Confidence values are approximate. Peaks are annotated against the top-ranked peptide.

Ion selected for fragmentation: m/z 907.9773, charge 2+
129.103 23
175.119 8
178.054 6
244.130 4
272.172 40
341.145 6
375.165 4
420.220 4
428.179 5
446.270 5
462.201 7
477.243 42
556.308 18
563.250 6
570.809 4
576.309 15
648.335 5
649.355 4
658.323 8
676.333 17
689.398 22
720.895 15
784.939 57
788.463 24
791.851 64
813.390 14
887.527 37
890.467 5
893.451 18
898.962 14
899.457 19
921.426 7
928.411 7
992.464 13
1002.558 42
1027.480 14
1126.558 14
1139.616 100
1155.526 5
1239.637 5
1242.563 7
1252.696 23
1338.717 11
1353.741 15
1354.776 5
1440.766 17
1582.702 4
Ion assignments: y1 +R = 175.119, y4 +GST = 420.220, y5 +G = 477.243, y6 +V = 576.309, y7 +L = 689.398, y8 +V = 788.463, y9 +V = 887.527, y10 +D = 1002.558, y11 +H = 1139.616, y12 +I = 1252.696, y13 +T = 1353.741, y14 +S = 1440.766, y14^2 = 720.895, y15^2 +K = 784.939, b3 +MDK = 375.165, b4 +S = 462.201, b5 +T = 563.250, b6 +I = 676.333, b7 +H = 813.390, b8 +D = 928.411, b9 +V = 1027.480, b10 +V = 1126.558, b11 +L = 1239.637, b12 +V = 1338.717, b6-H2O = 658.323, a6 = 648.335, parent-H2O^2 = 898.962, parent-NH3^2 = 899.457, internal DK = 244.130
Sequence: MDKSTIHDVVLVGGSTR - 99%
Monoisotopic mass: 1813.9356 Da | Precursor error: +2.4 ppm | Bonds covered: 13 of 16 | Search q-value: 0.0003 | Neutral mass: 1813.940 Da | Residues the ladder does not order: M1-D2, G14-T16

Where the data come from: Enzyme: trypsin. The data come from Q Exactive HF.